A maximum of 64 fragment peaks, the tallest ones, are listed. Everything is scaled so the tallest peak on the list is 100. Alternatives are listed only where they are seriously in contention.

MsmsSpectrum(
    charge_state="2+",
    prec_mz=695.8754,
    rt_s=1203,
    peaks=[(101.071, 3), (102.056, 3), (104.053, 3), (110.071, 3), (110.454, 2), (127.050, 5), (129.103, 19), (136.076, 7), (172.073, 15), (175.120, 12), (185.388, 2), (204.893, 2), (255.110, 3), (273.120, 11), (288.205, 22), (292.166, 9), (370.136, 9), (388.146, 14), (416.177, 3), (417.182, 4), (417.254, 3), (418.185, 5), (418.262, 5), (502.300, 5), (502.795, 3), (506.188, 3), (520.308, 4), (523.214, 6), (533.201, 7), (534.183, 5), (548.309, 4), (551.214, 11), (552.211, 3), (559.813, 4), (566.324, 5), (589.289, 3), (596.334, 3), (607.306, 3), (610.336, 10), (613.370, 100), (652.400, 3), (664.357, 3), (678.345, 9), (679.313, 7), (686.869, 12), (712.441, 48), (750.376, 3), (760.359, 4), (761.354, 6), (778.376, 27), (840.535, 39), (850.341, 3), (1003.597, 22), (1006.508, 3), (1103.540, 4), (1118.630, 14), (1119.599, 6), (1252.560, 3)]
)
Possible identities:
- GNTDYKVPVEIR 99%
Modifications: none
Mass error: +7.9 ppm
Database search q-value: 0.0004
Specificity: one end was not made by the enzyme
Peak assignments:
| m/z | ion |
|---|---|
| 102.056 | imm E |
| 136.076 | imm Y |
| 172.073 | b(2) |
| 175.120 | y(1) |
| 255.110 | b(3)-H2O |
| 273.120 | b(3) |
| 288.205 | y(2) |
| 292.166 | YK internal |
| 370.136 | b(4)-H2O |
| 388.146 | b(4) |
| 502.300 | y(8)++ |
| 523.214 | a(5) |
| 533.201 | b(5)-H2O |
| 534.183 | b(5)-NH3 |
| 551.214 | b(5) |
| 559.813 | y(9)++ |
| 596.334 | y(5)-NH3 |
| 610.336 | y(10)++ |
| 613.370 | y(5) |
| 679.313 | b(6) |
| 686.869 | parent-H2O++ |
| 712.441 | y(6) |
| 750.376 | a(7) |
| 760.359 | b(7)-H2O |
| 761.354 | b(7)-NH3 |
| 778.376 | b(7) |
| 840.535 | y(7) |
| 1003.597 | y(8) |
| 1103.540 | b(10) |
| 1118.630 | y(9) |

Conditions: Organism of origin: Desulfofundulus sp. TPOSR. Conditions of this sample: strain: TPOSR (DSM 110707); genome: GCF_011393055.1; material: cells; treatment: methanol (20 mM) as electron donor; time: mid-exponential phase. Digestion was done with trypsin. MS/MS on Orbitrap Exploris 480, fragmentation by HCD.